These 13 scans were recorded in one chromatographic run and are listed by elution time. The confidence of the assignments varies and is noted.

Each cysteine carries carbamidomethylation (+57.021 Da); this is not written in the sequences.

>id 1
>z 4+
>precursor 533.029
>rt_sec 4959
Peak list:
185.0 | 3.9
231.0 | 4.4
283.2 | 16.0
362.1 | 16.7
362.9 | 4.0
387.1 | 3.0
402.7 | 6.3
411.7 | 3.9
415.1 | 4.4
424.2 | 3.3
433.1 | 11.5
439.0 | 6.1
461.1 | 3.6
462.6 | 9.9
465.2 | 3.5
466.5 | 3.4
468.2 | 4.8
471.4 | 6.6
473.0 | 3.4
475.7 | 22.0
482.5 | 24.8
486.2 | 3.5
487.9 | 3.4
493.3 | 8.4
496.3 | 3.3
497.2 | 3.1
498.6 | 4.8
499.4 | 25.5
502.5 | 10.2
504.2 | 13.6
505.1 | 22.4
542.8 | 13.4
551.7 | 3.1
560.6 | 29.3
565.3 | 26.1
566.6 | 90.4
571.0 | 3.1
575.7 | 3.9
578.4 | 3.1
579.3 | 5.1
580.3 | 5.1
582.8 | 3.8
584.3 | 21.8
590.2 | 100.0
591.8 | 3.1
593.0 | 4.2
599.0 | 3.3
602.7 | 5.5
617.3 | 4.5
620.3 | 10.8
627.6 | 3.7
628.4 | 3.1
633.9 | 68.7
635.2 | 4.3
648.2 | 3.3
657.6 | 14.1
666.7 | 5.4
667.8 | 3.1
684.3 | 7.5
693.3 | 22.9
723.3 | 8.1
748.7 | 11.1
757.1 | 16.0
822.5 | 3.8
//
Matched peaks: y4 (468.2); y5 (565.3); y5(2+) (283.2); y7 (723.3); y8 (822.5); y11(2+) (579.3); y13(2+) (657.6); y14(2+) (693.3); y14(3+) (462.6); y15(2+) (757.1); y15(3+) (505.1); y16(3+) (542.8); y17(3+) (566.6); y18(3+) (590.2); y19(3+) (633.9); b2 (231.0); b3 (362.1); b4 (433.1); b5 (504.2); b6 (617.3); b4-H2O (415.1); b3 13C (362.9)
Peptide: DDMAALQAGVHVVVGTPGRVH, probability 0.99
From protein: ATP-dependent RNA helicase eIF4A (tif1, P47943)

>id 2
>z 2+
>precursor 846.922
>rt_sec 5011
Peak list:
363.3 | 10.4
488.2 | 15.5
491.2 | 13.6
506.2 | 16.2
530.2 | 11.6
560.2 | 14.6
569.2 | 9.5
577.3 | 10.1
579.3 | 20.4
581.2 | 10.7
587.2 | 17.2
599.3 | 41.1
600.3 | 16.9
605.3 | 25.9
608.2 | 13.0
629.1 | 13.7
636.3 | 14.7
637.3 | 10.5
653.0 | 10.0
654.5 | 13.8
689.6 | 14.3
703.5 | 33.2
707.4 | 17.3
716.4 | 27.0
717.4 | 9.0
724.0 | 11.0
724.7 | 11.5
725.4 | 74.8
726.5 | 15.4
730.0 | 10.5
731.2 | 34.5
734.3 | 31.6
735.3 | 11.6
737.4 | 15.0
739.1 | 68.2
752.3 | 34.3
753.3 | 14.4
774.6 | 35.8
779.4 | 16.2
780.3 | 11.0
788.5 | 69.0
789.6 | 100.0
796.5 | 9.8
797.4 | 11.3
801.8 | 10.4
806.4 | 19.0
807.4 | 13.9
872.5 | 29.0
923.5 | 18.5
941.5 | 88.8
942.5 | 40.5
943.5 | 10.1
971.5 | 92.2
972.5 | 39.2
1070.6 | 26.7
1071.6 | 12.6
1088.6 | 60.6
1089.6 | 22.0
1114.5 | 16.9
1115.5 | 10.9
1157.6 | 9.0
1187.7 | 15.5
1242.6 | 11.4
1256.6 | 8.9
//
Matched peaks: y5 (579.3); y6 (716.4); y8 (941.5); y9 (1088.6); y10 (1187.7); y14(2+) (789.6); b5 (506.2); b6 (605.3); b7 (752.3); b10 (1114.5); b11 (1242.6); b12(2+) (703.5); b13(2+) (739.1); b14(2+) (788.5); b5-H2O (488.2); b6-H2O (587.2); b7-H2O (734.3); a6 (577.3); y6 13C (717.4); b7-H2O 13C (735.3); b7 13C (753.3); y8 13C (942.5); y9 13C (1089.6); b10 13C (1115.5)
Peptide: DGFGEVFPQHKYAVV, probability 0.99
From protein: Plasma membrane ATPase 1 (pma1, P09627)

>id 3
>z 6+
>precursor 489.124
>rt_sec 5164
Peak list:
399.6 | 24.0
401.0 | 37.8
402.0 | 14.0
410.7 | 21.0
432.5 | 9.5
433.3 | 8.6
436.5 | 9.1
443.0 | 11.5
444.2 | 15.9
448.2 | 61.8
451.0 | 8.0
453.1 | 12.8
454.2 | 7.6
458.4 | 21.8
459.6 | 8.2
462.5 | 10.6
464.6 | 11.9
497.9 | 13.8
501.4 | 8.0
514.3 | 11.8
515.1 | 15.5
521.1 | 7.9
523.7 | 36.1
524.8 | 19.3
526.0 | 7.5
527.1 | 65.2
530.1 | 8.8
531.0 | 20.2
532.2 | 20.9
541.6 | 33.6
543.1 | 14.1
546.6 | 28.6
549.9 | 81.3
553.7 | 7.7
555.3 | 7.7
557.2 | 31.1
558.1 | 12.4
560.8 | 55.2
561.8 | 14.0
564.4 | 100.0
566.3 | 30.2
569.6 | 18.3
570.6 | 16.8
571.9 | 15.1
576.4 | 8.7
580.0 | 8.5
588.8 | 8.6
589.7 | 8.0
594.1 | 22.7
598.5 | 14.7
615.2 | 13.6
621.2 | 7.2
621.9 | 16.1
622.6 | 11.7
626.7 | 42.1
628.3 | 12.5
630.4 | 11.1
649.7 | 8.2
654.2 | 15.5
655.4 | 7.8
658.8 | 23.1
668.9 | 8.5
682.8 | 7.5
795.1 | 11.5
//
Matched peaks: y13(3+) (448.2); y18(3+) (626.7); b5 (557.2); b14(2+) (795.1); b5 13C (558.1)
Peptide: DALKEVLKRALVHDGLARGIREASKAL, probability 0.60; or none of these, probability 0.40

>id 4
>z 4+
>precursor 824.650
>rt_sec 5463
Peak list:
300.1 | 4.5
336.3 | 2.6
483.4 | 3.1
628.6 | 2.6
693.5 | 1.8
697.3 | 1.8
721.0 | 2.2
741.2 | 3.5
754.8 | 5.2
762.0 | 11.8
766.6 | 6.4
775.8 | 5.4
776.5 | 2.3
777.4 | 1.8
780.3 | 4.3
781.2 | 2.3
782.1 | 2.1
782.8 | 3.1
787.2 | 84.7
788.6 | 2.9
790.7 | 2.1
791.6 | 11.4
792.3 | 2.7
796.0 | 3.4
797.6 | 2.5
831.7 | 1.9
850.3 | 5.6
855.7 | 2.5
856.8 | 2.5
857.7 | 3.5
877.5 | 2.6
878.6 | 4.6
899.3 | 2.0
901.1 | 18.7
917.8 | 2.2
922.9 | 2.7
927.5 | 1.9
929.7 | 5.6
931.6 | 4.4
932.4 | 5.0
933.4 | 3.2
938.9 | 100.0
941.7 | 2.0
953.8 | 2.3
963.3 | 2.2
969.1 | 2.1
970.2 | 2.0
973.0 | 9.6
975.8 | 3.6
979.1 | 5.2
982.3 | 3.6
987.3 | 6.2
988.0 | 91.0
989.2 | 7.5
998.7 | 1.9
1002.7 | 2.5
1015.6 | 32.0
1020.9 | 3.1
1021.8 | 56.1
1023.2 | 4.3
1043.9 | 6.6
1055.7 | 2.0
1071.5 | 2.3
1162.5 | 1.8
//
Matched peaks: y3 (336.3); b18(2+) (931.6); b26(3+) (901.1); b27(3+) (938.9); b28(3+) (988.0)
Peptide: DTKGPEIRTGLTVGGTDYPISSGHEMIFTTD, probability 0.90
From protein: Pyruvate kinase (pyk1, Q10208)

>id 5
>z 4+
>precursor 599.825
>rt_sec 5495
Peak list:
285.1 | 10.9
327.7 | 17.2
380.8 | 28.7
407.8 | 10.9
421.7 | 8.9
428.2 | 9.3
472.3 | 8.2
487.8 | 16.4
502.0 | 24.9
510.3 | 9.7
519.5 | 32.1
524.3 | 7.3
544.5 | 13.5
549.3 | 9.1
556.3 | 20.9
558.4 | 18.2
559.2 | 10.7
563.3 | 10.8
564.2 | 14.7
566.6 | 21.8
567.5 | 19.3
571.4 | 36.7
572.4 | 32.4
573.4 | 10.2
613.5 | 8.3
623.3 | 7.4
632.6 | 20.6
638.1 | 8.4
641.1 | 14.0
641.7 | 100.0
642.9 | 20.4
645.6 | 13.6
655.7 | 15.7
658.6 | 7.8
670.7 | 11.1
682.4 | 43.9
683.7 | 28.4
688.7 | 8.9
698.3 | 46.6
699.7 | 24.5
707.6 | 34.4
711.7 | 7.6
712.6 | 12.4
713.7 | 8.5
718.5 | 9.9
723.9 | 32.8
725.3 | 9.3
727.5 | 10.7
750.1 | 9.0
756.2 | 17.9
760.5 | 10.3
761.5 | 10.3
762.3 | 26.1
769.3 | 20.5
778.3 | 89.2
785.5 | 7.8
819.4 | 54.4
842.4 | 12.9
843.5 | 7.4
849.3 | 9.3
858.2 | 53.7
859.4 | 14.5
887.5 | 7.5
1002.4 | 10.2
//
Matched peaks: y7 (760.5); y10(2+) (556.3); y12(3+) (428.2); y13(2+) (698.3); y14(2+) (778.3); y15(2+) (858.2); b4 (472.3); b5(2+) (285.1); b6 (682.4); b7 (842.4); b8 (1002.4); b9(2+) (558.4); b12(2+) (711.7); b14(2+) (819.4); y12(2+) or b17(3+) (641.7); b7 13C (843.5)
Peptide: DLRSPICCILGHVDTGKTKLL, probability 0.99
From protein: Eukaryotic translation initiation factor 5B (SPAC56F8.03, Q10251)

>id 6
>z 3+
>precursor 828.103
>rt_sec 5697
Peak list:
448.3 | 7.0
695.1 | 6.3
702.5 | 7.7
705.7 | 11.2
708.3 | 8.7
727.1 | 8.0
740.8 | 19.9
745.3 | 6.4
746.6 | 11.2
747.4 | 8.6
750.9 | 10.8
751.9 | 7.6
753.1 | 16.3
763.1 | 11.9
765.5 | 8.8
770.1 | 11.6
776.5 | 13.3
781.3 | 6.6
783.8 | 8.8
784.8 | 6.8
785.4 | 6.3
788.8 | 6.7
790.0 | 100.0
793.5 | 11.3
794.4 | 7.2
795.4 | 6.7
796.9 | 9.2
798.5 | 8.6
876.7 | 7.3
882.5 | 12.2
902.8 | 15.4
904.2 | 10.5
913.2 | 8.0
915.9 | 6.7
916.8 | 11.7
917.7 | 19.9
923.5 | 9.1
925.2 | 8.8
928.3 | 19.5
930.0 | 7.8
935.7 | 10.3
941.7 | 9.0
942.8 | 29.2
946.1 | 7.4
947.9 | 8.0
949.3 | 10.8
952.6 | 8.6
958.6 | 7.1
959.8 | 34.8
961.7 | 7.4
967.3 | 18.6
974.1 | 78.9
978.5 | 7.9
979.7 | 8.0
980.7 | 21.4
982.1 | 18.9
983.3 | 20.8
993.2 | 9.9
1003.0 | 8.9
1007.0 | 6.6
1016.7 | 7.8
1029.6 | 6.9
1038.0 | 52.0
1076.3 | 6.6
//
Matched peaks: y7 (781.3); y8 (882.5); y9 (979.7); b18(2+) (1038.0)
Peptide: DVRCLGFGLSLERPTMIKYGVA, probability 0.60; or none of these, probability 0.40

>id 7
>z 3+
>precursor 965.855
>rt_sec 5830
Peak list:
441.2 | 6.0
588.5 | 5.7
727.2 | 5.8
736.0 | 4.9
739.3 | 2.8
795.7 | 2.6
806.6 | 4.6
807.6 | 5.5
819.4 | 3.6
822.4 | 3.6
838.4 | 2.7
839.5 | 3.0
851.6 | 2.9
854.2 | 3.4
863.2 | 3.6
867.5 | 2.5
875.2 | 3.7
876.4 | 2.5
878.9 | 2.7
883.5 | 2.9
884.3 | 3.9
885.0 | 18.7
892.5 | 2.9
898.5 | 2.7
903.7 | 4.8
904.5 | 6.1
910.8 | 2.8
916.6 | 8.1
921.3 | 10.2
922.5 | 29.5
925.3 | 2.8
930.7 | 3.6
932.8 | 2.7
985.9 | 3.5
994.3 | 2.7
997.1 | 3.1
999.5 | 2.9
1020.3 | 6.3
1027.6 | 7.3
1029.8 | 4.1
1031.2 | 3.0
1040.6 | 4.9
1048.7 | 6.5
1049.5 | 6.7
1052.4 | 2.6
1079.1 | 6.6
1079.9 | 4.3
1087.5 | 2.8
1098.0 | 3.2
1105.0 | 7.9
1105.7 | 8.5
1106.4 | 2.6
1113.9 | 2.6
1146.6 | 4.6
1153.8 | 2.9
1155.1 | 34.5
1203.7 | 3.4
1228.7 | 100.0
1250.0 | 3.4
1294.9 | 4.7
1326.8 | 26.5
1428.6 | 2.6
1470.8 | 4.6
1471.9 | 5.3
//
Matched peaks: y5 (588.5); y15(2+) (806.6); y19(2+) (1020.3); b15 (1470.8); b15(2+) (736.0); b21(2+) (1048.7); b23(2+) (1155.1); b27(3+) (922.5); b9-H2O (839.5); b27-H2O(3+) or b27-NH3(3+) (916.6); b15 13C (1471.9)
Peptide: DLAVNGSSIKGQNGEPALKSEIVM(+15.99)PVLL, probability 0.90
From protein: Pyruvate carboxylase (pyr1, Q9UUE1)

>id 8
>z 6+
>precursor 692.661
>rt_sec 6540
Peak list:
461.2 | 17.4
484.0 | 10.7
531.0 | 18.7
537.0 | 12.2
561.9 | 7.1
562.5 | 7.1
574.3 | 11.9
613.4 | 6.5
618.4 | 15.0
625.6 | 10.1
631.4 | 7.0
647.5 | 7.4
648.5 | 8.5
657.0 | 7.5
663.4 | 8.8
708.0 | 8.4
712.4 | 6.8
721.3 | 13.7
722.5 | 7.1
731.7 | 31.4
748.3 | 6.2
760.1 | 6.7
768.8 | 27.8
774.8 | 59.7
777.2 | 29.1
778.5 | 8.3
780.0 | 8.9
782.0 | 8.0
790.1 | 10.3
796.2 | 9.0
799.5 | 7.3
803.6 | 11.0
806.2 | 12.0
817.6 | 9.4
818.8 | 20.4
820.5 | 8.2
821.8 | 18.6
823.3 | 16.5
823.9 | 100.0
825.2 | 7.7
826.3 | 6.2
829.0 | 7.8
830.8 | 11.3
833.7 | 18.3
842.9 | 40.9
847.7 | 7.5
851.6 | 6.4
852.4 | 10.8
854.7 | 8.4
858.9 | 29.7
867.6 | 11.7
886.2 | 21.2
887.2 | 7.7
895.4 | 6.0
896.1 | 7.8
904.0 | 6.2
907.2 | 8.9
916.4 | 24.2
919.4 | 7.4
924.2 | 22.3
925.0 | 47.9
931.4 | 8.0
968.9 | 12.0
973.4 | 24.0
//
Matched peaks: y5 (574.3); y6 (721.3); y8 (931.4); y9(2+) (531.0); y19(3+) (731.7); y20(3+) (774.8); b10(2+) (625.6); b14(2+) (842.9); b8(2+) or b4 (484.0); y6 13C (722.5)
Peptide: DHCAKKLLPWMDGMFEADEAYFKIHGEPLFSSHML, probability 0.90
From protein: Fructose-bisphosphate aldolase (fba1, P36580)

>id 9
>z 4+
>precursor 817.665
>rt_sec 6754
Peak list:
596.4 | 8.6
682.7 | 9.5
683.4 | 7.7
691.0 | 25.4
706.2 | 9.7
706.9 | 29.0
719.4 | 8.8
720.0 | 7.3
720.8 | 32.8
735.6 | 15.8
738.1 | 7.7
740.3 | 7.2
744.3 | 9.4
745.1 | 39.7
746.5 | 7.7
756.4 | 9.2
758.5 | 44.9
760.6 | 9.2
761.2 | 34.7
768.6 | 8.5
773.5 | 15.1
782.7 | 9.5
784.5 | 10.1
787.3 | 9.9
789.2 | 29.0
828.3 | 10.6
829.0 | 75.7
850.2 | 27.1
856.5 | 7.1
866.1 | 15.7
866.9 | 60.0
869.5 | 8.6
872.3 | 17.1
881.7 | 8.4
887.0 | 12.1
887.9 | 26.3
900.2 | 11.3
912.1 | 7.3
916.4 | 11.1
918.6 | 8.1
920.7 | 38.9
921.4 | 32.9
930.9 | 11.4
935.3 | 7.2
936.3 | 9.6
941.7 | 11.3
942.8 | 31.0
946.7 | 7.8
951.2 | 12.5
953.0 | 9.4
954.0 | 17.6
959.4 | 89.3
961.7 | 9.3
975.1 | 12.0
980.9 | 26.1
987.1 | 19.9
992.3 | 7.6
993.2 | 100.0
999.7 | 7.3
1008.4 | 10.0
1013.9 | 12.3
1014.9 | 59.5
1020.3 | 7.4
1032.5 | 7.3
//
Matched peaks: y7 (872.3); y18(3+) (720.8); y19(3+) (758.5)
Peptide: DLTDYLM(+15.99)KILMERGYTFSTTAEREIVR, probability 0.50; or DLTDYLMKILM(+15.99)ERGYTFSTTAEREIVR, probability 0.35
Localization is not certain.
From protein: Actin (act1, P10989)

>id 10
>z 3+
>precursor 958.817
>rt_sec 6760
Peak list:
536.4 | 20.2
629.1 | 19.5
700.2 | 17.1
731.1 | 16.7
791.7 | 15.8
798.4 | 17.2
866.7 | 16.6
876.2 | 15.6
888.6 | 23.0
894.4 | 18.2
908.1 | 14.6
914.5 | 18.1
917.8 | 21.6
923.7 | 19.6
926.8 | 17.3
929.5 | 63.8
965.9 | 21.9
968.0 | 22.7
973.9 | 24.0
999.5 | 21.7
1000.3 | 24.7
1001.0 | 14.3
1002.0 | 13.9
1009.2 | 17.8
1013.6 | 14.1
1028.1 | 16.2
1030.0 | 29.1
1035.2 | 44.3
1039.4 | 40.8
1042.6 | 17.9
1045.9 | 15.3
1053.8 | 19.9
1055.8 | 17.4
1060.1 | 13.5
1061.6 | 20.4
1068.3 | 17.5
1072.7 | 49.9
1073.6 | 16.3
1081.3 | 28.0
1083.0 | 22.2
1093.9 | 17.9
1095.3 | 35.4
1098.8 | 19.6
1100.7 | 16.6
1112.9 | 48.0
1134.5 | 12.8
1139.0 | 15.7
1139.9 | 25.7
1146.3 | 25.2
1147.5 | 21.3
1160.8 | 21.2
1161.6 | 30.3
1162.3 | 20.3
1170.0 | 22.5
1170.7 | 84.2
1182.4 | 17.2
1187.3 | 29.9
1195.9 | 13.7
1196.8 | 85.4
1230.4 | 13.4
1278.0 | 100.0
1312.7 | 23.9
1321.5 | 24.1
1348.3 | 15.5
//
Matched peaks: y7 (798.4); y8 (929.5); y9 (1000.3); y18(2+) (965.9); b5 (536.4); b10 (1100.7); b20(2+) (1039.4); b24(2+) (1278.0)
Peptide: DTVGYPVLVRPSYVLSGAAMNTVYSQS, probability 0.90
From protein: Multifunctional protein ura1 (ura1, Q09794)

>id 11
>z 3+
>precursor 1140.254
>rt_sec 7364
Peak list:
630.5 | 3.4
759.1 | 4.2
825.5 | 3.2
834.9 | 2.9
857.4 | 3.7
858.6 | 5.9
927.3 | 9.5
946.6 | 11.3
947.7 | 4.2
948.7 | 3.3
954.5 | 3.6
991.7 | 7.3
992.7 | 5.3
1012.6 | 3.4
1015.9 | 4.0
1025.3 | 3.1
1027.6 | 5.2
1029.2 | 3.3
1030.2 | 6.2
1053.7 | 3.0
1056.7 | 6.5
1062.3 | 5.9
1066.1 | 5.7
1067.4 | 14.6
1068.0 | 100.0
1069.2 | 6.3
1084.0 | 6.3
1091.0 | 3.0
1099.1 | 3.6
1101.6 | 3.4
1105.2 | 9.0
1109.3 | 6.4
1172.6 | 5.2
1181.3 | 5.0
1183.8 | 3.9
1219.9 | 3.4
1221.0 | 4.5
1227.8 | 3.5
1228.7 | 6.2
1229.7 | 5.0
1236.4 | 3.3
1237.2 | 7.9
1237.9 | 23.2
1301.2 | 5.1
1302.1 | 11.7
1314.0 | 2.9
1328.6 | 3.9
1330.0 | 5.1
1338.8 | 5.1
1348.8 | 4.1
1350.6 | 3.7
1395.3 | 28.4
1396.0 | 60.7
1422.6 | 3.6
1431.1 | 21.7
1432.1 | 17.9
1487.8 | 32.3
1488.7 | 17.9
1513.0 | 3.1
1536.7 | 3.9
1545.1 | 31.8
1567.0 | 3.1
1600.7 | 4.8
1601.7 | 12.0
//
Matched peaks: y6 (630.5); y9 (946.6); b12 (1183.8); b18(2+) (927.3); b24(2+) (1237.2); b25(2+) (1301.2); b27(2+) (1395.3); b28(2+) (1431.1); b29(2+) (1487.8); b31(3+) (1068.0); y9 13C (947.7)
Peptide: DGIARISGLSNVQAEELVEFSSGIKGMALNLEA, probability 0.90
From protein: ATP synthase subunit alpha, mitochondrial (atp1, P24487)

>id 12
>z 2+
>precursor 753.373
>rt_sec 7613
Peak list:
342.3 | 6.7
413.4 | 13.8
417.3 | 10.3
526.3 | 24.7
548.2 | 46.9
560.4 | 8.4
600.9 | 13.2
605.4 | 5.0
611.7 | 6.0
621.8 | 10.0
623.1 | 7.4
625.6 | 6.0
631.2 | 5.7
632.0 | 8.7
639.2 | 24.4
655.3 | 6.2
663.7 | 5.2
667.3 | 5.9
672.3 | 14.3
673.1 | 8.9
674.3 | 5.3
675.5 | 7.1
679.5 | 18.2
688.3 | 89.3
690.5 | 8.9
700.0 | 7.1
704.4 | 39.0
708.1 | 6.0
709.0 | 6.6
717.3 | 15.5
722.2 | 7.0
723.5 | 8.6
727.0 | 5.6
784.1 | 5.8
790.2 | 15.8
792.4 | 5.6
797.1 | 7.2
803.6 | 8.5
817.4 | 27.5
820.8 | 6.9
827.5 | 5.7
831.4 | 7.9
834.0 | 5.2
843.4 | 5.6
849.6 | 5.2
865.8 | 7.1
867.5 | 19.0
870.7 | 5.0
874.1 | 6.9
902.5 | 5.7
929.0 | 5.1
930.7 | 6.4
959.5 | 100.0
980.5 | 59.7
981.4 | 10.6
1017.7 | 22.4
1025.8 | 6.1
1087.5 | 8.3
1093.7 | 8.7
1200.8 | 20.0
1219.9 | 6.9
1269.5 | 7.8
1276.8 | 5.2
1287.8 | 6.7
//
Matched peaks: y5 (548.2); y8 (867.5); y9 (980.5); y10 (1093.7); b3 (342.3); b4 (413.4); b5 (526.3); b8 (843.4); b10 (1087.5); b11 (1200.8); b12 (1287.8); y7-H2O (792.4); a9 (930.7); y9 13C (981.4)
Peptide: DIIAILGM(+15.99)DELSEA, probability 0.99
From protein: ATP synthase subunit beta, mitochondrial (atp2, P22068)

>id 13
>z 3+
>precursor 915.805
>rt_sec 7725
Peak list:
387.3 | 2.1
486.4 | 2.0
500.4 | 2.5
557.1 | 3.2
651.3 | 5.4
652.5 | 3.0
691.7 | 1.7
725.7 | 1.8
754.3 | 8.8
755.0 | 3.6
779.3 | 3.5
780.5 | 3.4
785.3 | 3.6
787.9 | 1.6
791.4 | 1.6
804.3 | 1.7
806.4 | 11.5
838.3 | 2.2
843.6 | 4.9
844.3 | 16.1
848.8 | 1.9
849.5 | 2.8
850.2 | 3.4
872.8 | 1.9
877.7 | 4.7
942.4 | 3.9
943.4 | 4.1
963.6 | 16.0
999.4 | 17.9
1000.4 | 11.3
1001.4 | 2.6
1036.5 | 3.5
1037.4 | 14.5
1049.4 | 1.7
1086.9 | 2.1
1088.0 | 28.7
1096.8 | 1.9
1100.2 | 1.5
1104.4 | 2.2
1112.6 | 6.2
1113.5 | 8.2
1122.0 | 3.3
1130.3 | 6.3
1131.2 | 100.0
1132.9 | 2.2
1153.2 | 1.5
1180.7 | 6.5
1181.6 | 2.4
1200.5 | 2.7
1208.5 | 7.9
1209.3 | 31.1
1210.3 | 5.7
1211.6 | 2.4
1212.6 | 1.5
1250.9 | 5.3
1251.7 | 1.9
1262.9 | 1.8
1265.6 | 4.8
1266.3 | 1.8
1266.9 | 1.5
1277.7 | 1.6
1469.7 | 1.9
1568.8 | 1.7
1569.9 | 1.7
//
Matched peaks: y5 (651.3); y6 (779.3); y7 (942.4); y8 (999.4); y8(2+) (500.4); y10 (1211.6); y12 (1469.7); y13 (1568.8); y17(2+) (1036.5); y18(2+) (1086.9); y19(3+) (754.3); y21(2+) (1208.5); y21(3+) (806.4); y23(3+) (877.7); b4 (387.3); b22(2+) (1250.9); b20-NH3(2+) (1113.5); y5 13C (652.5); y8 13C (1000.4); y10 13C (1212.6); y13 13C (1569.9)
Peptide: DTLGVSTFVEKVEEVLGYKFEEAR, probability 0.99
From protein: Sulfite reductase [NADPH] subunit beta (sir1, Q1K9C2)

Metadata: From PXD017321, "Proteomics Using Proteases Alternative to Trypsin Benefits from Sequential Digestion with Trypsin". Species of origin: Schizosaccharomyces pombe OY26. Which instrument and fragmentation? LTQ Orbitrap Elite and CID. MS2 resolution: low (0.5 m/z tolerance).